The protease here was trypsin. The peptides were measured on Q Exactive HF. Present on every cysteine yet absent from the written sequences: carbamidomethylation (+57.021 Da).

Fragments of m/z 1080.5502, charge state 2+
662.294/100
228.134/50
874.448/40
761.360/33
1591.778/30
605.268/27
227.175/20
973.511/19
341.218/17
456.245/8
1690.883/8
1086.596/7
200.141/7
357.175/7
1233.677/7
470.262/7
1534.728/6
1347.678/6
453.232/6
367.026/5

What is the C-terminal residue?
K, lysine.

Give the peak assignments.
605.27 [y6+], 662.29 [y7+ +G], 761.36 [y8+ +V], 874.45 [y9+ +L], 973.51 [y10+ +V], 1086.60 [y11+ +L], 1233.68 [y12+ +F], 1591.78 [y16+], 228.13 [b2+ +LN], 341.22 [b3+ +L], 470.26 [b4+ +E], 453.23 [b4-NH3+], 200.14 [a2+], 357.18 [internal-NLE], 456.25 [internal-NLEV]

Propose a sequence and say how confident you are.
LNLEVGDGEFLVLVGPSGCGK, high, 98%

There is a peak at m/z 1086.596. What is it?
The peak at m/z 1086.596 belongs to y11+, i.e. the last 11 residues (LVLVGPSGCGK), charge 1+.

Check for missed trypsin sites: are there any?
No missed sites.

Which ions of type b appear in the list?
b2, b3 and b4.

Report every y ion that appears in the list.
y6, y7, y8, y9, y10, y11, y12 and y16.